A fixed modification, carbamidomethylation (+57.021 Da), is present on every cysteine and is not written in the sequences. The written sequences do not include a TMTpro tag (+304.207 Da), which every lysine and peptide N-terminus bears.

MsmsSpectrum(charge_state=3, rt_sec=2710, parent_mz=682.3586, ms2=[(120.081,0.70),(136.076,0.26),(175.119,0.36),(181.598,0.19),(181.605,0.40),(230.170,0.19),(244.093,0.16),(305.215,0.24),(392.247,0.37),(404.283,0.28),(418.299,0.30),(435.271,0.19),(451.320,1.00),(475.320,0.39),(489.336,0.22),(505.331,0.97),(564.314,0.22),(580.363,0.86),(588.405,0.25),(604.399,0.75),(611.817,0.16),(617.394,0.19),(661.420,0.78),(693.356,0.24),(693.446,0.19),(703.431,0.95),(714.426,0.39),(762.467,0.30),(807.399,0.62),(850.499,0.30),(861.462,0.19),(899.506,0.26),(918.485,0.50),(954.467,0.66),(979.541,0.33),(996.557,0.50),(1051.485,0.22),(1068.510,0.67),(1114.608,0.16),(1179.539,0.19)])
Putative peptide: SLVGTSQNFNEEFLR - near certain
Elemental formula: C84[13C]7H142N22[15N]2O29
Calculated monoisotopic mass: 2044.0550 Da
Source protein: Dedicator of cytokinesis protein 7 (Dock7, Q8R1A4)
Residues: 1593-1607
Taxon: Mus musculus
Specificity: one end was not made by the enzyme
Residues the ladder does not order: S6-Q7, F13-L14
What each peak is: 175.119 -> y(1) | 435.271 -> y(3) | 564.314 -> y(4) | 693.356 -> y(5) | 807.399 -> y(6) | 954.467 -> y(7) | 1068.510 -> y(8) | 392.247 -> b(1) | 505.331 -> b(2) | 604.399 -> b(3) | 661.420 -> b(4) | 762.467 -> b(5) | 1051.485 -> y(8)-NH3 | 1179.539 -> y(9)-NH3 | 244.093 -> int NE | 120.081 -> imm F | 305.215 -> cleaved tag

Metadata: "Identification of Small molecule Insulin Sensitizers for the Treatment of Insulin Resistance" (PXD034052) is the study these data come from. organism=Mus musculus. The study develops a luminescence-based high-throughput assay for GLUT4 translocation and identifies a small-molecule insulin sensitizer that acts through Unc119 proteins, independently of PPAR. Proteomics samples were TMTpro 16-plex labelled, pooled and fractionated, so each run holds a mix of conditions. Experimental condition: multiplex: pooled TMTpro-16plex channels of mixed experimental conditions. The digestion used trypsin. Fragmentation was carried out by HCD, with Orbitrap Eclipse as the instrument.